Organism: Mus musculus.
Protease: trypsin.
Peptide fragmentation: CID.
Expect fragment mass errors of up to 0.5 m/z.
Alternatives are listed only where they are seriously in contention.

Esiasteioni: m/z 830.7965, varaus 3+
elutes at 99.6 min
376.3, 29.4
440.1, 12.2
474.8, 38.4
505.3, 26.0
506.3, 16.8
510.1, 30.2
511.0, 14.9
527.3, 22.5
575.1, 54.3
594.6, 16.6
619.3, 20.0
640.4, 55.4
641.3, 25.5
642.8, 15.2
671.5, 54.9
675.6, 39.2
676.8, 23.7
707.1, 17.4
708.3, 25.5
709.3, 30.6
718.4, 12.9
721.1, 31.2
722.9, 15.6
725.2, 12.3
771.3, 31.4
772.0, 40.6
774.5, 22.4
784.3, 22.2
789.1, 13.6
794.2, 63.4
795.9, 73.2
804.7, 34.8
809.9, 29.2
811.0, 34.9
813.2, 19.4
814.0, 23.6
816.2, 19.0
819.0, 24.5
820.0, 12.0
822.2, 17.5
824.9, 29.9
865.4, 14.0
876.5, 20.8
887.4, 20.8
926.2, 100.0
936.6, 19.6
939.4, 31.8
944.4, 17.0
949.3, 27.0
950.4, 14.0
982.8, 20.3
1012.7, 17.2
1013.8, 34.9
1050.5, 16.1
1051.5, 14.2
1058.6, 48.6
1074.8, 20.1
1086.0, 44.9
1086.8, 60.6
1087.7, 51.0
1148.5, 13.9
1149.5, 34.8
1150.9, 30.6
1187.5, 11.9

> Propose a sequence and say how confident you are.
[TMT6plex]-LALLPPDAEGPHGQFVQDK[TMT6plex]
Estimated confidence: 99%

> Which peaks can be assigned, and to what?
926.2 y15(2+) | 640.4 b4 | 671.5 y10(2+) | 1149.5 b9 | 771.3 y12(2+) | 721.1 b12(2+) | 824.9 parent-H2O(3+) | 376.3 y1 | 641.3 b4 M+1 | 527.3 b3 | 887.4 b15(2+) | 982.8 y16(2+) | 1074.8 y18(2+) | 619.3 y3 | 936.6 b16(2+) | 1050.5 y7 | 642.8 y9(2+) | 865.4 y5 | 718.4 y4 | 1187.5 y8

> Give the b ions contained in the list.
b3, b4, b9, b12, b15 and b16.